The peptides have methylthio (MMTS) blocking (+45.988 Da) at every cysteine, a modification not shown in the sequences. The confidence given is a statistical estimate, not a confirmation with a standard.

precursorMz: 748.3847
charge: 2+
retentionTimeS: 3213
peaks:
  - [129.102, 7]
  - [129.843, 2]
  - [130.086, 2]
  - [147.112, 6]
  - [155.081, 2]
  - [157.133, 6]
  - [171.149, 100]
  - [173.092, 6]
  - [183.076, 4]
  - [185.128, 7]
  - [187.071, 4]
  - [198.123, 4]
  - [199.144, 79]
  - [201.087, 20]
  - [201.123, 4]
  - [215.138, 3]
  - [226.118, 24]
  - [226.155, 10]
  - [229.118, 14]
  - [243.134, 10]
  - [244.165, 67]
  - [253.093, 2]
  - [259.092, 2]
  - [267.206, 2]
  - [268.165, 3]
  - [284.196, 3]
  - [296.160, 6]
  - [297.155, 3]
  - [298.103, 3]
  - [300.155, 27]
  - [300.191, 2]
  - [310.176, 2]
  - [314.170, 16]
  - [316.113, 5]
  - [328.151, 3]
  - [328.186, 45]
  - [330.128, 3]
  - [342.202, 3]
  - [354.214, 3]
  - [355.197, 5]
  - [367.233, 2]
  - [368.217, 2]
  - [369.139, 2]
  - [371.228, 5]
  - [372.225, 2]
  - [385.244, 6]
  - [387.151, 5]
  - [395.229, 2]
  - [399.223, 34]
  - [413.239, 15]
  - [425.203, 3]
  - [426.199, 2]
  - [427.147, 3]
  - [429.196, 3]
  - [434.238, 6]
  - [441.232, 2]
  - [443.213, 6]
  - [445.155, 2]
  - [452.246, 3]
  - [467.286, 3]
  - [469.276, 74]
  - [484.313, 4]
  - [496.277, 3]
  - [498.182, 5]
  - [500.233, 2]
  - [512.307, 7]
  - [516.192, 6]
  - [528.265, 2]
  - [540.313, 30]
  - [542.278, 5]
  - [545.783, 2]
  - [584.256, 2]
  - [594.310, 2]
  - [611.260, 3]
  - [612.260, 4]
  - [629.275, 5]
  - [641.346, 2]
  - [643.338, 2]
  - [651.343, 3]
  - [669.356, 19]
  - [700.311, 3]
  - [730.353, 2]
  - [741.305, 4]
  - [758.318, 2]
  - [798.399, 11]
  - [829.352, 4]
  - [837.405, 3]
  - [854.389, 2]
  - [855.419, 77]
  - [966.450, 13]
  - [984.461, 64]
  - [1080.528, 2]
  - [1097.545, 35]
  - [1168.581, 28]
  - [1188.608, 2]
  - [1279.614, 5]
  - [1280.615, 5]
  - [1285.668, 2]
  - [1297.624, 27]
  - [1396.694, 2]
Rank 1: VVEALEGEEAPQPK
Estimated probability: 99%
Formula: C65H106N16O24
Mass error: -1.2 ppm
Observed mass: 1494.755 Da
Labelled peaks: a2 (171.149), b2 (199.144), y8 (855.419), y4 (469.276), y2 (244.165), y9 (984.461), b3 (328.186), y10 (1097.545), b4 (399.223), y5 (540.313), y11 (1168.581), internal-VEA (300.155), y12 (1297.624), internal-PQ (226.118), internal-EA (201.087), y6 (669.356), internal-EAL (314.170), internal-VEAL (413.239), internal-VE (229.118), y9-H2O (966.450), y7 (798.399), internal-LE (243.134), y2-H2O (226.155), internal-AL (185.128), y1-H2O (129.102), b5 (512.307), internal-EAL-H2O (296.160), internal-EALE (443.213), internal-AL-CO (157.133), y1 (147.112), internal-EA-CO (173.092), internal-GEEA (387.151), a4 (371.228), internal-EGE (316.113), y12-H2O 13C (1280.615), y12-H2O (1279.614), y3-NH3 (355.197), internal-EG (187.071), internal-EA-H2O (183.076), a5 (484.313), internal-VE-CO (201.123), internal-PQ-CO (198.123), internal-APQ (297.155), y6-H2O (651.343), y3-H2O (354.214), internal-LE-CO (215.138), internal-LEGE (429.196), internal-EGE-H2O (298.103), y8-H2O (837.405), y4-NH3 (452.246), internal-EEA (330.128), a3 (300.191), y3 (372.225), internal-EGEE (445.155), b3-H2O (310.176), internal-EAPQ (426.199), internal-EE (259.092), y1-NH3 (130.086), y13 (1396.694), y10-NH3 (1080.528), b6 (641.346)

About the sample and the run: Taxonomy: Marchantia polymorpha. The peptides come from proteins digested with trypsin. Acquired on Orbitrap Exploris 480 with HCD.